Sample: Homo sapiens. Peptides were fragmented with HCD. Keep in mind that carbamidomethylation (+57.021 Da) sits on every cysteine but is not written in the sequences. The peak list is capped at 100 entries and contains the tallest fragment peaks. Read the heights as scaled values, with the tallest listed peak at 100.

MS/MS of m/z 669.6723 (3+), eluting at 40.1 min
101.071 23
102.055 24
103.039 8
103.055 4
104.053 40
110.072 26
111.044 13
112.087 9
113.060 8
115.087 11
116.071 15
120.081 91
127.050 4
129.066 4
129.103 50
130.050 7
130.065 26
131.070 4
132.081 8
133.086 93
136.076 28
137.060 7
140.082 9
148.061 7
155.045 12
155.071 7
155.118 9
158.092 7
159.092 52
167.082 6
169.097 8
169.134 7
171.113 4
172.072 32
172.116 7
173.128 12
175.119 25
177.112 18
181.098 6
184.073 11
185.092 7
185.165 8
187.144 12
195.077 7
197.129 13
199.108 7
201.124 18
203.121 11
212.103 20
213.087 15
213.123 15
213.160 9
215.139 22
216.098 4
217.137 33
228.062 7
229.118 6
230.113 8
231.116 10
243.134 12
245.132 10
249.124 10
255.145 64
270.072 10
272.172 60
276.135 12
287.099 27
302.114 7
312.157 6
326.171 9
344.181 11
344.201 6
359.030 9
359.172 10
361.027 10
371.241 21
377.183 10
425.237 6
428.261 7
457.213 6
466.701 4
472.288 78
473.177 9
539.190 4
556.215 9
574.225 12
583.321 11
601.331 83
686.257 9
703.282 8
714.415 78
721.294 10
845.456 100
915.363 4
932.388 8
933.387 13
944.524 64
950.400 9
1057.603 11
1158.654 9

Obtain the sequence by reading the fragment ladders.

In neutral form, the 3+ precursor at m/z 669.6723 has a mass of 2005.995 Da.

y series (read from the C-terminus; start 19.018, water plus a proton):
y1 175.119: +156.101 = R
y2 272.172: +97.053 = P
y3 371.241: +99.069 = V
y4 472.288: +101.047 = T
y5 601.331: +129.043 = E
y6 714.415: +113.084 = L/I
y7 845.456: +131.041 = M
y8 944.524: +99.068 = V
y9 1057.603: +113.079 = L/I
y10 1158.654: +101.051 = T
Final y -> MH+: 848.35 = an unread stretch

b ladder, starting at 1.007 for a proton, read from the N-terminus:
b2 172.072: +171.065 = maybe G + N; order not shown
b3 287.099: +115.027 = D
b4 473.177: +186.078 = W
b5 574.225: +101.048 = T
b6 721.294: +147.069 = F
b8 950.400: +229.106 = maybe Q + T; order not shown

Between the cleavages of b 721.294 and y 1158.654, by the precursor mass: 128.06 = Q

The steps fix [gap 171.065]DWTFQTLVMLETVPR, where a mass stands for residues that they leave open. Each L may be isoleucine.

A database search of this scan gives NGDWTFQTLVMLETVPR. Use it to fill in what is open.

NG weighs 171.064, for the gap of 171.065.
The whole peptide comes to 2005.993 Da, against 2005.995 measured.

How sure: 99%
Assigned peaks:
immonium Q	101.07
immonium E	102.06
immonium M	104.05
immonium R-NH3	112.09
immonium F	120.08
b2-NH3	155.05
y1-NH3	158.09
immonium W	159.09
int VP-CO	169.13
b2	172.07
int TV-CO	173.13
y1	175.12
int LV-CO	185.17
int TL-CO	187.14
int VP	197.13
int TV	201.12
int VM-CO	203.12
int QT-H2O	212.10
int LV	213.16
int TL	215.14
int ML-CO	217.14
int QT	230.11
int VM	231.12
int LE	243.13
int ML	245.13
int TF	249.12
y2-NH3	255.15
b3-NH3	270.07
y2	272.17
int FQ	276.14
b3	287.10
int DW	302.11
int LET-H2O	326.17
int LET	344.18
int LVM	344.20
int TFQ-H2O	359.17
y3	371.24
int TFQ	377.18
y4	472.29
b4	473.18
b5-H2O	556.22
b5	574.23
y5-H2O	583.32
y5	601.33
b6-H2O	703.28
y6	714.42
b6	721.29
y7	845.46
b8-H2O	932.39
y8	944.52
b8	950.40
y9	1057.60
y10	1158.65